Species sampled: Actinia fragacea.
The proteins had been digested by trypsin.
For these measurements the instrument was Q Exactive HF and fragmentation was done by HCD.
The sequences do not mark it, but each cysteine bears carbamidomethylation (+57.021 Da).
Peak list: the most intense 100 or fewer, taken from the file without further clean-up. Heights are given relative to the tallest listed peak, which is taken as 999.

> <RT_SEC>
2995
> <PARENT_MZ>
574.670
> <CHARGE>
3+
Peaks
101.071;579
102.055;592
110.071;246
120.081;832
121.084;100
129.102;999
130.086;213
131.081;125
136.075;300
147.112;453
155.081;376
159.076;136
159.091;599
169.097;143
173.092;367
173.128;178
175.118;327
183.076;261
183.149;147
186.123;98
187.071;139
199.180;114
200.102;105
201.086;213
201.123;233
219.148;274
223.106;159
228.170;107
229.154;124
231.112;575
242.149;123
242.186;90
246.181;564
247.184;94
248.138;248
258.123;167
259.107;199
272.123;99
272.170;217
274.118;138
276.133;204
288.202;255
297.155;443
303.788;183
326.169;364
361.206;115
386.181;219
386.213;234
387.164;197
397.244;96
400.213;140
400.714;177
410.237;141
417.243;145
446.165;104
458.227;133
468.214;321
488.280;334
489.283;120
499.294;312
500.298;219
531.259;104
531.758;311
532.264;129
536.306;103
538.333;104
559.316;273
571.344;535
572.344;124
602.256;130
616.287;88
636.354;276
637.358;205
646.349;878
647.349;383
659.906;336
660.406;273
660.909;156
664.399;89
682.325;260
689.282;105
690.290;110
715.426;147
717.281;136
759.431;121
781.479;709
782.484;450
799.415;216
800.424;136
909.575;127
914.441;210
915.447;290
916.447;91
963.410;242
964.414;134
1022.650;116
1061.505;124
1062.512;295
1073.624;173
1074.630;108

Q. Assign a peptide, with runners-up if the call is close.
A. QFQPAQLKPLPIDVK
Estimated probability: 0.99

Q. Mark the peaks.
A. 101.071: a1, 120.081: imm F, 121.084: imm F M+1, 129.102: y1-H2O, 130.086: y1-NH3, 147.112: y1, 228.170: y2-H2O, 229.154: y2-NH3, 246.181: y2, 247.184: y2 M+1, 248.138: a2, 258.123: b2-H2O, 259.107: b2-NH3, 276.133: b2, 297.155: int QPA, 326.169: int PID, 361.206: y3, 386.181: b3-H2O, 387.164: b3-NH3, 410.237: int PAQL, 536.306: int PLPID, 538.333: int PAQLK, 571.344: y5, 572.344: y5 M+1, 659.906: y12²⁺, 660.406: y12²⁺ M+1, 660.909: y12²⁺ M+2, 682.325: b6-H2O, 715.426: y13-NH3²⁺, 781.479: y7, 782.484: y7 M+1, 909.575: y8, 1022.650: y9
Apparently also in the isolation window: EAEGSWFDYHLNPR, 3+, precursor 574.26. Ions: 175.118: y1, 201.086: b2, 272.170: y2, 386.213: y3, 499.294: y4, 636.354: y5, 799.415: y6, 914.441: y7